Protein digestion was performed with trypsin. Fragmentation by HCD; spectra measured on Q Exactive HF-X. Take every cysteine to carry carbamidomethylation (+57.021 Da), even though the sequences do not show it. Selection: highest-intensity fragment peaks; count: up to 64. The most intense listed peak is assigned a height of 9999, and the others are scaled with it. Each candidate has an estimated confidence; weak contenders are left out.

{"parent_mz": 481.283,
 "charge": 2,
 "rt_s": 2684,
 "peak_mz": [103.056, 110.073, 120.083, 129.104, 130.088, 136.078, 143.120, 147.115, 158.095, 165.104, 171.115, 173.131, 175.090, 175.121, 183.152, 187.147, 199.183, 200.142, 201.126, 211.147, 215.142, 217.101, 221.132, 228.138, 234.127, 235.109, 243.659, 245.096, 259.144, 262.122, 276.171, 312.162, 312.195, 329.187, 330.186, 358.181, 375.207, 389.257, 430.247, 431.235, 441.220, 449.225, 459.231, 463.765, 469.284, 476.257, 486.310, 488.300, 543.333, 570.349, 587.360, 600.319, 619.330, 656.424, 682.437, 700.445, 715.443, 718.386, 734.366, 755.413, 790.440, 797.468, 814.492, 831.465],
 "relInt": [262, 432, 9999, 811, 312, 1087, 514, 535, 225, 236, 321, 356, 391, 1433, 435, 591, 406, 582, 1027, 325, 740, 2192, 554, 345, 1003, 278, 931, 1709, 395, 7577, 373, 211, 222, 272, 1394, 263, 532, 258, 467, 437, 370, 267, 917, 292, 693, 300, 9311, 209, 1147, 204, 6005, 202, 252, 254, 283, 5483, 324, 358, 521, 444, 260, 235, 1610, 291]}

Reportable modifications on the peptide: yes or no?
No, there is none to report.

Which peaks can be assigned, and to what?
175.121 -> y1 | 276.171 -> y2 | 389.257 -> y3 | 486.310 -> y4 | 243.659 -> y4++ | 587.360 -> y5 | 700.445 -> y6 | 814.492 -> y7 | 262.122 -> b2 | 375.207 -> b3 | 476.257 -> b4 | 158.095 -> y1-NH3 | 259.144 -> y2-NH3 | 469.284 -> y4-NH3 | 682.437 -> y6-H2O | 797.468 -> y7-NH3 | 245.096 -> b2-NH3 | 358.181 -> b3-NH3 | 459.231 -> b4-NH3 | 234.127 -> a2 | 183.152 -> int PI-CO | 187.147 -> int IT-CO | 200.142 -> int NI-CO | 211.147 -> int PI | 215.142 -> int IT | 228.138 -> int NI | 312.195 -> int ITP | 329.187 -> int NIT | 120.083 -> imm. F

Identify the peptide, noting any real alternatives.
* FNITPITR	0.99